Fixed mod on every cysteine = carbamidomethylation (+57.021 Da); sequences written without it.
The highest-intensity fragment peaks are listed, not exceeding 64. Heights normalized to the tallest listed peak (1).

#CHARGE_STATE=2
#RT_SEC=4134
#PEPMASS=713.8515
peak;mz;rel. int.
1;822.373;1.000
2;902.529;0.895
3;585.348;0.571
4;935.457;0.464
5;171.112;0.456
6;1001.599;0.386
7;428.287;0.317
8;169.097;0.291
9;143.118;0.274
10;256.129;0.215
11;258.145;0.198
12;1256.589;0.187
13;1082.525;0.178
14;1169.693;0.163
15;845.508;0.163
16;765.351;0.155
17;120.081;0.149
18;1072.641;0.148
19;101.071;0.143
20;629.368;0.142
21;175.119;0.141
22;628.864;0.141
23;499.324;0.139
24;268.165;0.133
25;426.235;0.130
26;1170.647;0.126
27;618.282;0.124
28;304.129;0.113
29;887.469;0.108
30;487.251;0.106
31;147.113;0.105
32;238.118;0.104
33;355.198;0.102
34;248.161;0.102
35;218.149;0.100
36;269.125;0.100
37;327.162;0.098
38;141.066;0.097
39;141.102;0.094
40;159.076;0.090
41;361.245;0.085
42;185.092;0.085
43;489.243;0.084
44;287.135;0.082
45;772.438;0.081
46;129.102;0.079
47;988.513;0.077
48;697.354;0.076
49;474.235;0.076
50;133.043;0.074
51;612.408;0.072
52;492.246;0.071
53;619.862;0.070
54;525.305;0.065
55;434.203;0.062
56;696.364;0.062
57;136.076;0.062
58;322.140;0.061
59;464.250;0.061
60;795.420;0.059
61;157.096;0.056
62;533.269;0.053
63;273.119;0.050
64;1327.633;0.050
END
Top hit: VASSFIGFEQADR [0.99]
Elemental formula: C63H95N17O21
Intensity explained: 40%
Bonds covered: 10 of 12
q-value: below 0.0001
Observed mass: 1425.688 Da
Fragment assignments: imm. Q = 101.071 | imm. F = 120.081 | a2 = 143.118 | b2 = 171.112 | y1 = 175.119 | b3 = 258.145 | y2-NH3 = 273.119 | int SSF-H2O = 304.129 | int SSF = 322.140 | b4-H2O = 327.162 | a5 = 464.250 | b5-H2O = 474.235 | y4 = 489.243 | b5 = 492.246 | y5 = 618.282 | y6 = 765.351 | y7 = 822.373 | y8 = 935.457 | y9 = 1082.525 | y11 = 1256.589 | y12 = 1327.633
Likely co-fragmented peptide: VASPAVGGSINIITK (2+), giving y1 = 147.113 | y2 = 248.161 | b4 = 355.198 | y3 = 361.245 | b5 = 426.235 | b6 = 525.305 | y8 = 845.508 | y9 = 902.529 | y10 = 1001.599 | y11 = 1072.641 | y12 = 1169.693

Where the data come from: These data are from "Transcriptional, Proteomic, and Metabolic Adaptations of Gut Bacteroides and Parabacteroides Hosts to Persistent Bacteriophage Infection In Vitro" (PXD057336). Proteolysis: trypsin. Fragmentation by HCD; spectra measured on Orbitrap Exploris 480.